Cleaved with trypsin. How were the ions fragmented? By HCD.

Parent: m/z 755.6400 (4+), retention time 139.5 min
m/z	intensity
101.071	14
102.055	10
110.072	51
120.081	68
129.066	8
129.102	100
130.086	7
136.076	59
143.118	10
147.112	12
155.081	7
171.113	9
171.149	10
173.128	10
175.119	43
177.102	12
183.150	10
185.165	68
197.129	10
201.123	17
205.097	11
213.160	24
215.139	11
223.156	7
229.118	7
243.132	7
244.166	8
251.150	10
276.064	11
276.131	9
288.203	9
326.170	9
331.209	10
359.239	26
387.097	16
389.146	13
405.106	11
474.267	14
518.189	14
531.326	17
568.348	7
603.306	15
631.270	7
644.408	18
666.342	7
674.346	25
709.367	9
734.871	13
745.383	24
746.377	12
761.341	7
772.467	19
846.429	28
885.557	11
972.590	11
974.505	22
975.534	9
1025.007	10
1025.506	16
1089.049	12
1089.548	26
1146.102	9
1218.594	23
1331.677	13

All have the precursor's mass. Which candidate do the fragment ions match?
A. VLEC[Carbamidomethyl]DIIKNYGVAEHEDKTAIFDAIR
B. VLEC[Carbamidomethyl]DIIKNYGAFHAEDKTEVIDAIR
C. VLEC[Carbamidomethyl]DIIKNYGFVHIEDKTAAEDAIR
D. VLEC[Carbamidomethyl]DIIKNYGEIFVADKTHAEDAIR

The answer is VLEC[Carbamidomethyl]DIIKNYGFVHIEDKTAAEDAIR, option C. b and y ions that find a matching peak: 7 for A, 7 for B, 16 for C and 9 for D.

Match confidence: 0.90
Peak labels:
imm(E)	102.055
imm(H)	110.072
imm(F)	120.081
imm(Y)	136.076
y1	175.119
internal-GF-CO	177.102
a2	185.165
internal-DI-CO	201.123
internal-GF	205.097
b2	213.160
internal-LE-CO	215.139
internal-HI-CO	223.156
internal-DI	229.118
internal-LE	243.132
internal-HI	251.150
internal-C[Carbamidomethyl]D	276.064
y2	288.203
y3	359.239
internal-EC[Carbamidomethyl]D-H2O	387.097
internal-C[Carbamidomethyl]DI	389.146
internal-EC[Carbamidomethyl]D	405.106
y4	474.267
internal-LEC[Carbamidomethyl]D	518.189
y5	603.306
y12++	666.342
y6	674.346
y13++	734.871
y7	745.383
y8	846.429
y18++	1025.007
y18++ isotope	1025.506
y19++	1089.049
y10	1089.548
y11	1218.594
y12	1331.677